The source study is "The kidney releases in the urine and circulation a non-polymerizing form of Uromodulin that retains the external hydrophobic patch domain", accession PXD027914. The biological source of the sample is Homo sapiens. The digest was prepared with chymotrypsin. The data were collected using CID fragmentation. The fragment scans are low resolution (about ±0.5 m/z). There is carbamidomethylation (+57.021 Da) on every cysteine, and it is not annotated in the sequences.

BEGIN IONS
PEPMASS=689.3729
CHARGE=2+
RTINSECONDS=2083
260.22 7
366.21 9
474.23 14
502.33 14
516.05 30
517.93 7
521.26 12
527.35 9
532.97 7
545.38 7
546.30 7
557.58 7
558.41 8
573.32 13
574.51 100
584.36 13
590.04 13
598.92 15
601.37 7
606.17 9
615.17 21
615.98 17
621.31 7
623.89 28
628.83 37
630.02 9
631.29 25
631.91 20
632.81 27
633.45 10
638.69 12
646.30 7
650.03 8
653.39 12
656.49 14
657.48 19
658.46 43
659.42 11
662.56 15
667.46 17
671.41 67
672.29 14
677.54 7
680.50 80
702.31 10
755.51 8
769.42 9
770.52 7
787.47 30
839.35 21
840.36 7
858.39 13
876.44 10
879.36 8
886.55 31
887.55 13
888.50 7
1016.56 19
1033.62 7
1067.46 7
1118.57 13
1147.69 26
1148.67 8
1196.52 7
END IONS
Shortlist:
1. TEGGFVEGVNKKL - 0.99
Molecular formula: C61H100N16O20
Error: +0.9 ppm
Source protein: Bile salt-activated lipase (CEL, P19835)
Protein positions: 28-40
Organism: Homo sapiens
Observed mass: 1376.731 Da
Fragment annotation:
| m/z | ion |
|---|---|
| 502.33 | y4+ |
| 601.37 | y5+ |
| 658.46 | y6+ |
| 787.47 | y7+ |
| 886.55 | y8+ |
| 1033.62 | y9+ |
| 546.30 | y10++ |
| 1147.69 | y11+ |
| 574.51 | y11++ |
| 876.44 | b9+ |
| 1118.57 | b11+ |
| 623.89 | b12++ |
| 584.36 | y5-NH3+ |
| 769.42 | y7-H2O+ |
| 1016.56 | y9-NH3+ |
| 474.23 | b5-H2O+ |
| 573.32 | b6-H2O+ |
| 702.31 | b7-H2O+ |
| 858.39 | b9-H2O+ |
| 680.50 | p-H2O++ |
| 659.42 | y6+ isotope |
| 887.55 | y8+ isotope |
| 1148.67 | y11+ isotope |